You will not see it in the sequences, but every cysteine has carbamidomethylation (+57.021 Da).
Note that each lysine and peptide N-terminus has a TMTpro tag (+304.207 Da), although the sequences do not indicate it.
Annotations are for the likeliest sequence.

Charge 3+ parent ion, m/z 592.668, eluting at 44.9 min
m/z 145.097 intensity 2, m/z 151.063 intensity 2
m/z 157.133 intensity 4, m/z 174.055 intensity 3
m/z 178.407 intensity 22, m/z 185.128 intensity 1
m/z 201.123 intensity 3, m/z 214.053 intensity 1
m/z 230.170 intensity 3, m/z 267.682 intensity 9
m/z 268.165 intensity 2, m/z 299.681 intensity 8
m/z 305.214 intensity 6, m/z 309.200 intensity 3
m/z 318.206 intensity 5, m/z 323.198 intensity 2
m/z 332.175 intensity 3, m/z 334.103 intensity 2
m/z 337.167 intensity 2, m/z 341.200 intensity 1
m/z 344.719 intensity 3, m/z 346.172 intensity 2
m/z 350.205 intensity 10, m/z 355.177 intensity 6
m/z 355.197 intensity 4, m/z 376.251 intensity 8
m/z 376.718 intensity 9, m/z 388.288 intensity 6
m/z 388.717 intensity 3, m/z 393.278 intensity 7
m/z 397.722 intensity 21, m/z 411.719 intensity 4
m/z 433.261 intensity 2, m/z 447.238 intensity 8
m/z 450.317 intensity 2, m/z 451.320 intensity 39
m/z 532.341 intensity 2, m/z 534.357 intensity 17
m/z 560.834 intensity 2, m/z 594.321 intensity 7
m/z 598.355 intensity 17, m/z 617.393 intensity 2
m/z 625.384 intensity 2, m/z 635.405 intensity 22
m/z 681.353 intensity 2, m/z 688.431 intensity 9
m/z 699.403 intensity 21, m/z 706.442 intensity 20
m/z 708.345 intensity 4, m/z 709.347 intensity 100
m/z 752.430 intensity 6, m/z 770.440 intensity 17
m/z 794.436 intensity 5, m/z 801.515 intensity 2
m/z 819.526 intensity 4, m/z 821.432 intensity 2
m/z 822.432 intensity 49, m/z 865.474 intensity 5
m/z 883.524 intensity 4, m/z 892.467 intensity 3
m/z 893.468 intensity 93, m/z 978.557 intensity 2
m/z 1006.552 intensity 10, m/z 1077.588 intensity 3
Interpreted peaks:
- b3, 709.347
- b5, 893.468
- b4, 822.432
- y1, 451.320
- y3-CH4SO, 635.405
- y3, 699.403
- y4-CH4SO, 706.442
- y4, 770.440
- y2, 598.355
- y2-CH4SO, 534.357
- y3^2, 350.205
- b6, 1006.552
- y4-H2O^2, 376.718
- y2-CH4SO^2, 267.682
- y2^2, 299.681
- b1, 376.251
- b2, 594.321
- intact tag, 305.214
- y4-H2O, 752.430
- a4, 794.436
- a5, 865.474
- y3-CH4SO^2, 318.206
- y5, 883.524
- internal IA-CO, 157.133
- y5-CH4SO, 819.526
- b7, 1077.588
- a3, 681.353
- y5-H2O^2, 433.261
- internal W[+31.9898]D, 334.103
- a6, 978.557
- internal IA, 185.128
- y3-H2O^2, 341.200
Match: AW[+31.9898]DIAIATM[+15.9949]K (highly likely)
Matched intensity: 78%; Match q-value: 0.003; Measured neutral mass: 1774.982 Da; Order not shown by the fragments: none

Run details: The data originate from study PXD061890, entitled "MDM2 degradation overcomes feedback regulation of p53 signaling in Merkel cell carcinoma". Sampled organism(s): Homo sapiens. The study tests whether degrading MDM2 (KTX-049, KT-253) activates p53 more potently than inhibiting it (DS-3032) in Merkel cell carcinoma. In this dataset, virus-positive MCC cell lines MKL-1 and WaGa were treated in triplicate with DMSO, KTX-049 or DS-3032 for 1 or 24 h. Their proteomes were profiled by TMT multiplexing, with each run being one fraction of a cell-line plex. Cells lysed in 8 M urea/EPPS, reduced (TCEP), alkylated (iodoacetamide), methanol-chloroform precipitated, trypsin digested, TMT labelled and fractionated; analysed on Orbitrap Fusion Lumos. Cleavage enzyme: trypsin. Mass spectrometer: Orbitrap Fusion Lumos. Fragmentation method: HCD.